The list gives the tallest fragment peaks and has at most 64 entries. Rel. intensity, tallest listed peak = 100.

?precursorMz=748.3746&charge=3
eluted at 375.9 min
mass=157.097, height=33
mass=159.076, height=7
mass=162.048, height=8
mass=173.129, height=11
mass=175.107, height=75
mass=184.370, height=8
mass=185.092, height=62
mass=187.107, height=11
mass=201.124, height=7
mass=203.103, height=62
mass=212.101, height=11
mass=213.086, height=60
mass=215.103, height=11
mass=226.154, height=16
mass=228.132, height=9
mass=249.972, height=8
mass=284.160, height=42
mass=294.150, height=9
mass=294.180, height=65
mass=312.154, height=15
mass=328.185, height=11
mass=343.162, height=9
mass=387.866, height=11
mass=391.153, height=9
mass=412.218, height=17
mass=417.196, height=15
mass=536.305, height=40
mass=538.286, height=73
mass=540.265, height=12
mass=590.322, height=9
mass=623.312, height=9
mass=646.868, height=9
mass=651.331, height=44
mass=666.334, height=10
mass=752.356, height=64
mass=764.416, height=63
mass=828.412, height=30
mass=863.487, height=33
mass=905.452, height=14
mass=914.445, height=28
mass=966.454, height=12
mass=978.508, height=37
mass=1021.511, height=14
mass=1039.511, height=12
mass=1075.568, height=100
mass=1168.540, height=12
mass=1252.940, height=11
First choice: TTVDPKDAPNEPDVLDIEFK - 0.99
Chemical formula: C99H155N23O36
Monoisotopic mass: 2242.1005 Da
Precursor error: +0.7 ppm
Share of listed intensity explained: 80%
Protein: Argininosuccinate synthase (TRIADDRAFT_21771, B3RNC9)
Position in protein: 210-229
Precursor neutral mass: 2242.102 Da
Order not shown by the fragments: V3-D4, P5-A8, P9-N10, I17-E18, F19-K20
Fragment matches: int(TV-CO) 173.129 | a2 175.107 | b2-H2O 185.092 | int(VD-CO) 187.107 | int(TV) 201.124 | b2 203.103 | int(PN) 212.101 | int(DP) 213.086 | int(VD) 215.103 | int(PK) 226.154 | b3-H2O 284.160 | y2 294.180 | int(VDP) 312.154 | int(DVL) 328.185 | int(PKDA) 412.218 | b4 417.196 | y4 536.305 | y9++ 538.286 | int(PDVLD) 540.265 | int(PKDAPN) 623.312 | y5 651.331 | y6 764.416 | b8 828.412 | y7 863.487 | y16-NH3++ 905.452 | b18-H2O++ 966.454 | y8 978.508 | b10-H2O 1021.511 | b10 1039.511 | y9 1075.568 | b11 1168.540

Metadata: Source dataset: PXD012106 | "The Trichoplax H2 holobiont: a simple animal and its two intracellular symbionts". The sample analysed here came from Trichoplax sp. H2. Experimental condition: material: whole animals. Enzymatic digestion was performed using trypsin. The instrument was Q Exactive, and the fragmentation method was HCD.